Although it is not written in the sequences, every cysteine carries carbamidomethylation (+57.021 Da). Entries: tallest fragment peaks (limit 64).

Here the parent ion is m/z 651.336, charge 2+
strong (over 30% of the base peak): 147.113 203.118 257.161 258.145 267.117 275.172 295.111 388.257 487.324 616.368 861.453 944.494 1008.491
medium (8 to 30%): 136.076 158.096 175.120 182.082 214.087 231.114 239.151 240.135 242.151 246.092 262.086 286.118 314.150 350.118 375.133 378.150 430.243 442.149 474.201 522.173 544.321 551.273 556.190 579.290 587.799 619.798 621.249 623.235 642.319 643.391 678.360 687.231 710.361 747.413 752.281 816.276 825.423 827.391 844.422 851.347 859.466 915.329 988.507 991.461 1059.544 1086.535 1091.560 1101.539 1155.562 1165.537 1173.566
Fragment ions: 175.120 y1, 430.243 y4, 678.360 y6, 825.423 y7, 1086.535 y9, 1173.566 y10, 1155.562 y10-H2O, 1008.491 b9-H2O, 642.319 precursor-H2O^2
Interpretation: KSNFFFTPGTR, 0.90
Modifications: none
Intensity explained: 9%
Backbone bonds with an ion: 6 of 10
Order not shown by the fragments: N3-F4, F6-T7, P8-T10
Probable co-eluting peptide: M[Oxidation]FM[Oxidation]NMEVLQK (2+, m/z 651.80): 147.113 y1, 275.172 y2, 295.111 b2, 388.257 y3, 442.149 b3, 487.324 y4, 556.190 b4, 616.368 y5, 687.231 b5, 747.413 y6, 816.276 b6, 861.453 y7

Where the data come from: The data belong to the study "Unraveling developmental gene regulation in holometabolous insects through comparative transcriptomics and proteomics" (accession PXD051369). Species of origin: Bombyx mori. Protein digestion was performed with trypsin. Instrument = Orbitrap Exploris 480; fragmentation = HCD.